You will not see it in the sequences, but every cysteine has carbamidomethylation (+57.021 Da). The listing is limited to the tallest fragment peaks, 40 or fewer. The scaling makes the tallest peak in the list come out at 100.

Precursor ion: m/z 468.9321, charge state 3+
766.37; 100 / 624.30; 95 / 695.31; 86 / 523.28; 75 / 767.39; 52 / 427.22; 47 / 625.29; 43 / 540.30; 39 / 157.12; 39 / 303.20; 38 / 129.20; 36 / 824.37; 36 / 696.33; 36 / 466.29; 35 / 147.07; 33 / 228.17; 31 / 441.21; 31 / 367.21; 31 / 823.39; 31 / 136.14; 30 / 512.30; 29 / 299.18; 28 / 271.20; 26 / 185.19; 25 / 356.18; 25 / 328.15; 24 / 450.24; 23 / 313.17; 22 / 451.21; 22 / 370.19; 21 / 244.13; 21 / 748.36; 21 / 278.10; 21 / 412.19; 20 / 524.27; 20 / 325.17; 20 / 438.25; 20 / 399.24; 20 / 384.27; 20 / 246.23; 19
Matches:
1. IAAGVAGVAATGYGVK	99%
Calculated monoisotopic mass: 1403.7773 Da; Precursor error: -2.0 ppm; Bond coverage: 12 of 15; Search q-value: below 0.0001; Taxon: Trichodesmium erythraeum; Measured neutral mass: 1403.774 Da
Matched peaks:
y1: 147.07
y2: 246.23
y3: 303.20
y4: 466.29
y5: 523.28
y6: 624.30
y7: 695.31
y8: 766.37
b2: 185.19
b4: 313.17
b5: 412.19
b7: 540.30
b9^2+: 356.18
y8-H2O: 748.36
a2: 157.12
a7: 512.30
a3 or y2-H2O: 228.17
immonium Y: 136.14
y5 isotope: 524.27
y6 isotope: 625.29
y7 isotope: 696.33
y8 isotope: 767.39

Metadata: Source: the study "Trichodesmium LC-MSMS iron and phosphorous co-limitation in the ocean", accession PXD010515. The analysed material came from Trichodesmium erythraeum IMS101. Proteins were cut into peptides with trypsin. The data come from Orbitrap Fusion. MS2 resolution: low (0.5 m/z tolerance).